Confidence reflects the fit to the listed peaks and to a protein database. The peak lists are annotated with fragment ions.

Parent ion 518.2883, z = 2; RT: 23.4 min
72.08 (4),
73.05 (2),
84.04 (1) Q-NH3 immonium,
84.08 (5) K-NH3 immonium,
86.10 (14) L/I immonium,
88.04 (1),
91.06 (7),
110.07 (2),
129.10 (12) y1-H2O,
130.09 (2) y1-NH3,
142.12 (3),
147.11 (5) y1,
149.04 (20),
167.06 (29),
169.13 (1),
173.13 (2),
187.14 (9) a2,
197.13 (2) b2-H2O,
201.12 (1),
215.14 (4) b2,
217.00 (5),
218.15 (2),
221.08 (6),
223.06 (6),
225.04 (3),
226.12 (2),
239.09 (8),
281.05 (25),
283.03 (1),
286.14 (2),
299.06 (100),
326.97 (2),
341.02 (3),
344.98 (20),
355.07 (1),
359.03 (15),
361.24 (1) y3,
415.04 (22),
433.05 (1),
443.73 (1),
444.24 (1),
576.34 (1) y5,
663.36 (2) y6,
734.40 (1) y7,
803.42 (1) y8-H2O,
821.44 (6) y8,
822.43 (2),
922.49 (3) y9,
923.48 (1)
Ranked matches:
1. ITSASSQTLK (confidence 90%)
PTMs: none | Theoretical neutral mass: 1034.5608 Da | Mass error: +1.2 ppm | From protein: Mitochondrial tRNA methylthiotransferase CDK5RAP1 (Cdk5rap1, Q8BTW8) | Organism: Mus musculus | Measured neutral mass: 1034.562 Da | Order taken from the database: S6-Q7, T8-L9

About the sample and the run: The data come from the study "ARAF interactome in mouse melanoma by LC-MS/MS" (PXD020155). Origin (species): Mus musculus. The sample: strain: NRAS-mutated mouse melanoma cells; material: cultured melanoma cells; medium: HAM F-12 with 10% fetal bovine serum; extract: anti-ARAF immunoprecipitation, on-bead tryptic digest. Digest: trypsin. Instrument used: Q Exactive HF-X. Fragmentation used: HCD.